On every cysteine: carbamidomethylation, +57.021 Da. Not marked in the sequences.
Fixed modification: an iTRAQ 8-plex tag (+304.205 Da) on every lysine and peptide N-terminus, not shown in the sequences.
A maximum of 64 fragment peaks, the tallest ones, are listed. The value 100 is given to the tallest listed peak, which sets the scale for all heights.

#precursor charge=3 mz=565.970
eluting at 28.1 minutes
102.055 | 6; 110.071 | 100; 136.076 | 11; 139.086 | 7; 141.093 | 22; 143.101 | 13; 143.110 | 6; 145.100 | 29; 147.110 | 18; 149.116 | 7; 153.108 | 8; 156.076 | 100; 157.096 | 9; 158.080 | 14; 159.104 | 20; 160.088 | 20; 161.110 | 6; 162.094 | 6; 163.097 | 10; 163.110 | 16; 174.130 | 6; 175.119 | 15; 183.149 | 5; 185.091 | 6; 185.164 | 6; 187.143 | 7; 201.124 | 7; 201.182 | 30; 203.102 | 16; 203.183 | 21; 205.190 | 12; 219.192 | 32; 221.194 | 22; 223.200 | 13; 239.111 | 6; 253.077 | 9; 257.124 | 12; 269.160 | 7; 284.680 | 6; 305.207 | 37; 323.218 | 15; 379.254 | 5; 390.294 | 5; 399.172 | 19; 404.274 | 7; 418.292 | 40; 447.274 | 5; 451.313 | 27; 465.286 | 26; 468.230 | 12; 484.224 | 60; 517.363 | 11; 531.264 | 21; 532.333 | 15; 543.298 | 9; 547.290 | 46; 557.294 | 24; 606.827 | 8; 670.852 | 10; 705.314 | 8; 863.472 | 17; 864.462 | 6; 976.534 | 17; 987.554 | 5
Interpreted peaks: 156.076 y1 +H, 257.124 y2 +T, 418.292 b1 +L, 517.363 b2 +V, 976.534 b7, 557.294 b8(2+) +H, 606.827 b9(2+) +V, 670.852 b10(2+) +Q, 239.111 y2-H2O, 102.055 immonium E, 110.071 immonium H
Assignment: LVTEGGDHVQVTH
Match confidence: confident
Monoisotopic mass: 1694.8895 Da
Matched intensity: 30%
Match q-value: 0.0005
Protein match: Condensation domain-containing protein (C7M84_019333, A0A3R7SIT6)
Protein positions: 436-448
Protein's organism: Penaeus vannamei
Neutral mass: 1694.888 Da
Specificity: one end was not made by the enzyme
Residues whose order the peaks leave open: T3-D7

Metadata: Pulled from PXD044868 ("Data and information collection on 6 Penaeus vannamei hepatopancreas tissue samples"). Sample: Penaeus vannamei. Experimental condition: material: hepatopancreas; treatment: white spot syndrome virus infection; time: 12 h post infection. The enzyme used for digestion was trypsin. Instrument | Q Exactive HF.